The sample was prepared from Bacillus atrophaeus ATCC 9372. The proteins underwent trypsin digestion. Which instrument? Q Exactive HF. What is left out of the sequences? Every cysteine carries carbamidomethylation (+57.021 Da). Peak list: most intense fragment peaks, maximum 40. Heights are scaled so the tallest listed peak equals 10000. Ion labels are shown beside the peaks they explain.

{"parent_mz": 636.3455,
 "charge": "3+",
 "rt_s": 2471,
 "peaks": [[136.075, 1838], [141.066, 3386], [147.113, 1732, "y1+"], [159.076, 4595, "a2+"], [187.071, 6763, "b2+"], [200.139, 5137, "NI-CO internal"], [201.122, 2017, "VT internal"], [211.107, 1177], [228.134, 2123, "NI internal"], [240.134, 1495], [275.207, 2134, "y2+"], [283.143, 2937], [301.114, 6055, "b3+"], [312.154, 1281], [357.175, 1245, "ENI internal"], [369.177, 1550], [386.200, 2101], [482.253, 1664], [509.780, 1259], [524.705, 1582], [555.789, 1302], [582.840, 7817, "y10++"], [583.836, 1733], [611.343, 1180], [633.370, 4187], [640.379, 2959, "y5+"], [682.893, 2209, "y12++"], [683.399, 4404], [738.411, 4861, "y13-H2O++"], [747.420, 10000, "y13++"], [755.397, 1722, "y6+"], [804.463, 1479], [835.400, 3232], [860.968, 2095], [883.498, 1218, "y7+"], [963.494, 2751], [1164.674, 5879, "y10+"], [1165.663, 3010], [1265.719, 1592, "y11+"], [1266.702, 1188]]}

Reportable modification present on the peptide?
No reportable modification.

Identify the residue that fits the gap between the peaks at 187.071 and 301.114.
Delta = 114.043; match: asparagine (N) (residue mass 114.043).

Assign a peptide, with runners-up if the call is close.
GENIEVTPALKDHVEKK
Est. probability: 0.99

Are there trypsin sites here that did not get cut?
The peptide has 2, after K11 and K16.

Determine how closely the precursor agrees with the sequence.
The theoretical value, m/z 636.3459, yields a relative error of -0.7 ppm.